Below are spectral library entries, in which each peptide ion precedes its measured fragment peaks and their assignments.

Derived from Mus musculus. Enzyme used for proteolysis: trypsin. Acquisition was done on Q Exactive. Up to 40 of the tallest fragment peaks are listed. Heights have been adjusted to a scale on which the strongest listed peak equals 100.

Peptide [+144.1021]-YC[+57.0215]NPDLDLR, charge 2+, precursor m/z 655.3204
mz 145.108 abund 16.7 [intact tag]
mz 156.113 abund 3.2
mz 158.092 abund 4.0 [y_1-NH3]
mz 175.119 abund 22.9 [y_1]
mz 213.087 abund 2.8 [internal-PD]
mz 246.157 abund 6.8
mz 271.176 abund 8.1 [y_2-NH3]
mz 274.152 abund 10.7
mz 280.178 abund 4.6 [a_1]
mz 288.203 abund 100.0 [y_2]
mz 291.215 abund 4.1
mz 308.173 abund 10.6 [b_1]
mz 348.236 abund 3.9
mz 405.258 abund 9.6
mz 440.208 abund 4.6 [a_2]
mz 441.197 abund 7.4 [internal-PDLD]
mz 460.231 abund 7.7
mz 468.204 abund 7.0 [b_2]
mz 491.237 abund 3.6
mz 516.314 abund 14.5 [y_4]
mz 536.299 abund 5.6
mz 554.249 abund 5.2 [a_3]
mz 559.299 abund 4.2
mz 582.246 abund 18.5 [b_3]
mz 623.330 abund 11.0
mz 679.299 abund 3.0 [b_4]
mz 688.341 abund 3.6
mz 728.394 abund 13.5 [y_6]
mz 734.363 abund 4.1
mz 752.373 abund 10.6
mz 794.326 abund 10.7 [b_5]
mz 825.412 abund 2.8 [y_7-NH3]
mz 842.436 abund 6.6 [y_7]
mz 851.441 abund 5.5
mz 1002.467 abund 15.0 [y_8]
mz 1022.437 abund 9.3 [b_7]
mz 1035.531 abund 3.8
mz 1037.521 abund 7.4
mz 1164.575 abund 5.4
mz 1165.528 abund 27.3
Certainty: firm

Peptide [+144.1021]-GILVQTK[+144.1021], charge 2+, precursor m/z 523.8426
mz 110.071 abund 7.1
mz 136.076 abund 3.5
mz 145.108 abund 16.9 [intact tag]
mz 159.085 abund 3.5
mz 163.118 abund 3.2
mz 174.134 abund 5.3 [a_1]
mz 175.119 abund 9.8
mz 188.150 abund 12.6
mz 202.129 abund 17.3 [b_1]
mz 216.146 abund 22.3
mz 259.189 abund 7.0
mz 284.196 abund 3.9
mz 287.184 abund 31.9
mz 287.219 abund 17.3 [a_2]
mz 291.215 abund 28.0 [y_1]
mz 315.214 abund 30.4 [b_2]
mz 330.226 abund 17.1
mz 348.236 abund 3.8
mz 358.221 abund 56.2
mz 361.138 abund 100.0
mz 376.231 abund 11.0
mz 392.262 abund 26.5 [y_2]
mz 400.304 abund 9.6 [a_3]
mz 404.299 abund 4.8
mz 428.298 abund 32.6 [b_3]
mz 458.273 abund 3.6
mz 495.198 abund 3.7
mz 502.311 abund 9.4 [y_3-H2O]
mz 503.294 abund 21.3 [y_3-NH3]
mz 505.290 abund 3.4
mz 520.321 abund 14.0 [y_3]
mz 527.296 abund 4.5
mz 527.367 abund 9.7 [b_4]
mz 545.306 abund 3.3
mz 619.390 abund 24.3 [y_4]
mz 626.363 abund 4.0
mz 655.427 abund 3.9 [b_5]
mz 732.474 abund 14.9 [y_5]
mz 845.559 abund 4.0 [y_6]
mz 902.580 abund 18.9
Certainty: firm

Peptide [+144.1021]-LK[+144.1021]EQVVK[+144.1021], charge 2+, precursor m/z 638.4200
mz 110.071 abund 66.2
mz 133.043 abund 14.1
mz 138.055 abund 18.7
mz 145.108 abund 42.2 [intact tag]
mz 163.118 abund 30.8
mz 175.119 abund 19.7
mz 228.182 abund 16.2
mz 232.140 abund 16.1
mz 291.215 abund 100.0 [y_1]
mz 301.199 abund 12.7
mz 342.190 abund 10.3
mz 360.200 abund 18.6
mz 362.252 abund 10.2
mz 390.283 abund 32.2 [y_2]
mz 394.249 abund 20.1 [b_4++]
mz 450.196 abund 10.6
mz 459.267 abund 19.8
mz 476.296 abund 8.4
mz 487.336 abund 12.3
mz 489.351 abund 11.2 [y_3]
mz 507.219 abund 15.5
mz 509.828 abund 9.9 [y_6++]
mz 517.272 abund 8.3
mz 525.225 abund 18.7
mz 530.390 abund 11.8 [b_2]
mz 587.326 abund 18.3
mz 617.408 abund 10.4 [y_4]
mz 620.301 abund 11.0
mz 643.388 abund 10.6
mz 659.433 abund 16.6 [b_3]
mz 742.459 abund 13.8
mz 746.453 abund 16.3 [y_5]
mz 787.491 abund 39.8 [b_4]
mz 841.527 abund 11.5
mz 858.567 abund 11.0 [a_5]
mz 886.562 abund 27.9 [b_5]
mz 912.408 abund 8.6
mz 985.630 abund 16.3 [b_6]
mz 1018.650 abund 14.1 [y_6]
mz 1131.735 abund 58.8
Certainty: firm